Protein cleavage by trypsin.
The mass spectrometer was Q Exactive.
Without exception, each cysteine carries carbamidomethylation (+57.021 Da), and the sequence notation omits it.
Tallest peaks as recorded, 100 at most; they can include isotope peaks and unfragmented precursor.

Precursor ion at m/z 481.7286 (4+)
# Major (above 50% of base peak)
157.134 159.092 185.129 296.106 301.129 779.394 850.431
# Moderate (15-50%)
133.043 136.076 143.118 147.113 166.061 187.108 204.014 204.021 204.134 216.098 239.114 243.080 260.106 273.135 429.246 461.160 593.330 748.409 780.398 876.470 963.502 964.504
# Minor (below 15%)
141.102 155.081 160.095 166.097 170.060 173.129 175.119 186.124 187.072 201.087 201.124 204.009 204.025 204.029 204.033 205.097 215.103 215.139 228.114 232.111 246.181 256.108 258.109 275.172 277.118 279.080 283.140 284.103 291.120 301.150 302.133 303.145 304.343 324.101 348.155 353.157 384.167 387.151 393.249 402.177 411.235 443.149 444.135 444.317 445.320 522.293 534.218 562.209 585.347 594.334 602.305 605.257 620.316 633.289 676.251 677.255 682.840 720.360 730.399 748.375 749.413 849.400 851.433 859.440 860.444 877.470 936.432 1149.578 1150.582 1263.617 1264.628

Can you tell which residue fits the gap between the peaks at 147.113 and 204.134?
The gap amounts to 57.021; the matching residue is glycine (G) at residue mass 57.021.

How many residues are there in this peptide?
Residue count: 16.

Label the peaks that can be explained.
y1+ +K at 147.11; y2+ +G at 204.13; y3+ +A at 275.17; y5+ +PG at 429.25; y6+ +R at 585.35; y7+ +Y at 748.41; y8+ +Q at 876.47; y9+ +S at 963.50; y10+ +W at 1149.58; y11+ +N at 1263.62; y12++ +T at 682.84; b2+ +VC at 260.11; y2-H2O+ at 186.12; y2-NH3+ at 187.11; y8-NH3+ at 859.44; a2+ at 232.11; internal PGAG at 283.14; internal HTN at 353.16; internal YHT-H2O at 384.17; internal YHT at 402.18; internal CYH at 461.16; internal CYHT at 562.21; Imm-C(cam) at 133.04; Imm-Y at 136.08; Imm-W at 159.09; Imm-W iso1 at 160.10; y7+ iso1 at 749.41; y8-NH3+ iso1 at 860.44; y8+ iso1 at 877.47; y9+ iso1 at 964.50; y10+ iso1 at 1150.58; y11+ iso1 at 1264.63

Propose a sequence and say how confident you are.
VCYHTNWSQYRPGAGK
Probability correct: 0.99
Next best: none